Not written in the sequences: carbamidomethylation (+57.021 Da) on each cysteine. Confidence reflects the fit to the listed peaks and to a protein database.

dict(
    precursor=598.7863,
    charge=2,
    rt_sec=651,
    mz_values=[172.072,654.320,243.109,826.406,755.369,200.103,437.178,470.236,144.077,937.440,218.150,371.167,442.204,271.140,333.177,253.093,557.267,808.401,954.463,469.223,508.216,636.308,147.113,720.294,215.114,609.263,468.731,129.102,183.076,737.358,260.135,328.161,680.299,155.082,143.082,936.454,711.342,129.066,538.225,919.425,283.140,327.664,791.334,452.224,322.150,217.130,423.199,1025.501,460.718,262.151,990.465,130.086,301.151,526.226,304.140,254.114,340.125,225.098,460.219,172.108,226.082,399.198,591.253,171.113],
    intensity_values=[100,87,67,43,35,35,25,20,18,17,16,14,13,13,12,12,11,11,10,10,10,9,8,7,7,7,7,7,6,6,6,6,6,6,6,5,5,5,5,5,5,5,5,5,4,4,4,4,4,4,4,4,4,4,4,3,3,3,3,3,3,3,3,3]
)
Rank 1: [Carbamyl]-GAAQATPSHDAK
Confidence: near certain
Mods: carbamylation on the N-terminus
Share of listed intensity explained: 87%
Cleavages seen: 10 of 11
Neutral mass: 1195.558 Da
Order taken from the database: G1-A2
Peak annotations:
129.102 y_1-H2O
130.086 y_1-NH3
143.082 internal-AA
144.077 a_2
147.113 y_1
172.072 b_2
172.108 internal-AQ-CO
200.103 internal-AQ
215.114 a_3
218.150 y_2
225.098 b_3-H2O
243.109 b_3
253.093 internal-HD
271.140 internal-AAQ
283.140 internal-QAT-H2O
301.151 internal-QAT
304.140 internal-PSH-H2O
322.150 internal-PSH
327.664 y_6++
333.177 y_3
340.125 internal-SHD
371.167 b_4
423.199 internal-TPSH
437.178 internal-PSHD
442.204 b_5
452.224 y_4-H2O
468.731 y_9-H2O++
469.223 y_9-NH3++
470.236 y_4
508.216 internal-PSHDA
526.226 b_6-NH3
557.267 y_5
636.308 y_6-H2O
654.320 y_6
737.358 y_7-H2O
755.369 y_7
808.401 y_8-H2O
826.406 y_8
936.454 y_9-H2O
937.440 y_9-NH3
954.463 y_9
1025.501 y_10

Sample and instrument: Derived from Homo sapiens. Sample conditions: clinical group: histologically normal; time: adult; material: monocytes; extract: basic reversed-phase peptide fractionation; method: basic reversed-phase fractionation, LTQ Orbitrap Elite; fraction: 02. Note that fragmentation was by HCD.